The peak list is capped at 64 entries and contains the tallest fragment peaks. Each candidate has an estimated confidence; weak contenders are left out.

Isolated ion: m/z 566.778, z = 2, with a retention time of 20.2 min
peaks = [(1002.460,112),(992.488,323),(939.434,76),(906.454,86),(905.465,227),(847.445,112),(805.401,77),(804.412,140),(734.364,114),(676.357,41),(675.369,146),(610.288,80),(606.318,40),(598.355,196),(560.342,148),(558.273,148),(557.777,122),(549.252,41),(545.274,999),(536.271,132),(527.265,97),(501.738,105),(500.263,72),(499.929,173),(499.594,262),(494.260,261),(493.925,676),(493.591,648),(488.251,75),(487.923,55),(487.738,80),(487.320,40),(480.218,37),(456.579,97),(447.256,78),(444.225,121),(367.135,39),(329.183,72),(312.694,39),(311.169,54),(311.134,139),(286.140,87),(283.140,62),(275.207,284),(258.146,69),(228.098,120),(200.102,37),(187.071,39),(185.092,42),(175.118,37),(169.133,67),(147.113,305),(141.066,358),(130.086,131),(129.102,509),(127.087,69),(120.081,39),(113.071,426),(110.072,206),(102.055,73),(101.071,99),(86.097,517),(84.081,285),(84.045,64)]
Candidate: [Carbamyl]-PSTEDLGDKK (very strong)
Modified residues: carbamylation on the N-terminus | Elemental formula: C46H77N13O20 | Calculated mass: 1131.5408 Da | Explained intensity: 46% | Bonds covered: 8 of 9 | Neutral mass: 1131.541 Da
Matched peaks: {"147.113": "y1", "275.207": "y2", "447.256": "y4", "560.342": "y5", "675.369": "y6", "804.412": "y7", "905.465": "y8", "992.488": "y9", "141.066": "b1", "228.098": "b2", "129.102": "y1-18", "130.086": "y1-17", "329.183": "y6-18^2", "444.225": "y8-18^2", "487.738": "y9-18^2", "311.134": "b3-18", "113.071": "a1", "200.102": "a2", "557.777": "prec-18^2", "286.140": "int(DLG)", "84.045": "imm(E-18)", "84.081": "imm(K-17)", "86.097": "imm(L/I)", "102.055": "imm(E)"}

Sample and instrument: The sample was prepared from Homo sapiens. The sample: strain: U2OS; treatment: hydroxyurea; time: 2 h; extract: His10-SUMO-2 conjugate purification (denaturing). Proteins were proteolysed with trypsin. The method of fragmentation was HCD.